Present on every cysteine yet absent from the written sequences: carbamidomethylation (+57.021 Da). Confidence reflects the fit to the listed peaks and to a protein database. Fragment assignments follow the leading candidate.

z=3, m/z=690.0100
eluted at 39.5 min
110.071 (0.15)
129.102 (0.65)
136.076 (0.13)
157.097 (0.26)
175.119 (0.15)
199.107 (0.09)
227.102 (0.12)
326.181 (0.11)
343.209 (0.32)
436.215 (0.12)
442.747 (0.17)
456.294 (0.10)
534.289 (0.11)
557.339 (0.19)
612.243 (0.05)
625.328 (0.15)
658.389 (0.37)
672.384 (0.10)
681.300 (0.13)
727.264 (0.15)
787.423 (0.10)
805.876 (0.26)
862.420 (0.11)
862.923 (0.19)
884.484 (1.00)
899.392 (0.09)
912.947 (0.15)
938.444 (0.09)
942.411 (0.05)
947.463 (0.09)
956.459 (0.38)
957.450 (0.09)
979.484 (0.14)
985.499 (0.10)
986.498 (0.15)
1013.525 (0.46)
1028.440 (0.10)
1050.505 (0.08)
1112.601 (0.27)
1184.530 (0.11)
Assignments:
y8: 884.484
y9: 1013.525
y6: 658.389
y3: 343.209
y10: 1112.601
y5: 557.339
y8^2: 442.747
y1: 175.119
H immonium: 110.071
y11^2: 625.328
int. EP: 227.102
y3-NH3: 326.181
b10: 1184.530
y4: 456.294
y7: 787.423
int. EP-CO: 199.107
b17-H2O^2: 938.444
b17^2: 947.463
Proposed peptide: VSTLCEEHVEPETTLPAR (confidence 0.90)
PTMs: only the fixed ones | Elemental formula: C87H142N24O32S | Theoretical neutral mass: 2066.9943 Da | Precursor error: +6.7 ppm | Backbone bonds with an ion: 10 of 17 | From protein: Lysine-rich nucleolar protein 1 (KNOP1, Q1ED39) | Protein positions: 74-91 | Observed mass: 2067.008 Da

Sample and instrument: Sample species: Homo sapiens. Acquired with HCD fragmentation.